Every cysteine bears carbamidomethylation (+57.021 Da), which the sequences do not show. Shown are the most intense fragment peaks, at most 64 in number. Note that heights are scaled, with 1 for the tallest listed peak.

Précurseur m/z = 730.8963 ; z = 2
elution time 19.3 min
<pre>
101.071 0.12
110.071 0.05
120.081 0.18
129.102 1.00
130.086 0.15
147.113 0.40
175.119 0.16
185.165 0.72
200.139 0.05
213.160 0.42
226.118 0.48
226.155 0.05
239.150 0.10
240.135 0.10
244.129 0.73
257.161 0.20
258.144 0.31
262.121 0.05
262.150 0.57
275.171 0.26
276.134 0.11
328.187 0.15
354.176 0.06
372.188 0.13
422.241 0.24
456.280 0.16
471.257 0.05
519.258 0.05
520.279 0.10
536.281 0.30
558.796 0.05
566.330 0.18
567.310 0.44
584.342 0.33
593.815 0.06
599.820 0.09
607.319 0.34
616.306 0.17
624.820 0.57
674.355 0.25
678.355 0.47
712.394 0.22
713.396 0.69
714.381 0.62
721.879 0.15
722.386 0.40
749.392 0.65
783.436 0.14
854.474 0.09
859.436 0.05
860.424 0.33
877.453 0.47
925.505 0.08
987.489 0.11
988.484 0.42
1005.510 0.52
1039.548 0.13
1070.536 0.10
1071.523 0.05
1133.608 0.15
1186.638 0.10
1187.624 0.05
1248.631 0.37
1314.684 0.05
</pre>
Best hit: IVDKQQAAANFQK 99%
PTMs: none | Theoretical neutral mass: 1459.7783 Da | Neutral mass: 1459.778 Da | Residues whose order the peaks leave open: none
Interpreted peaks: 147.11 = y1, 275.17 = y2, 422.24 = y3, 536.28 = y4, 607.32 = y5, 678.36 = y6, 749.39 = y7, 877.45 = y8, 1005.51 = y9, 1133.61 = y10, 567.31 = y10++, 1248.63 = y11, 624.82 = y11++, 674.36 = y12++, 213.16 = b2, 328.19 = b3, 456.28 = b4, 584.34 = b5, 712.39 = b6, 783.44 = b7, 854.47 = b8, 925.51 = b9, 1039.55 = b10, 520.28 = b10++, 593.82 = b11++, 1314.68 = b12, 129.10 = y1-H2O, 130.09 = y1-NH3, 257.16 = y2-H2O, 258.14 = y2-NH3, 519.26 = y4-NH3, 860.42 = y8-NH3, 988.48 = y9-NH3, 558.80 = y10-NH3++, 616.31 = y11-NH3++, 566.33 = b5-H2O, 185.17 = a2, 722.39 = prec-NH3++, 244.13 = int DK, 262.12 = int NF, 276.13 = int FQ, 372.19 = int DKQ, 471.26 = int VDKQ, 101.07 = immonium Q, 120.08 = immonium F

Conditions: Protease used: trypsin.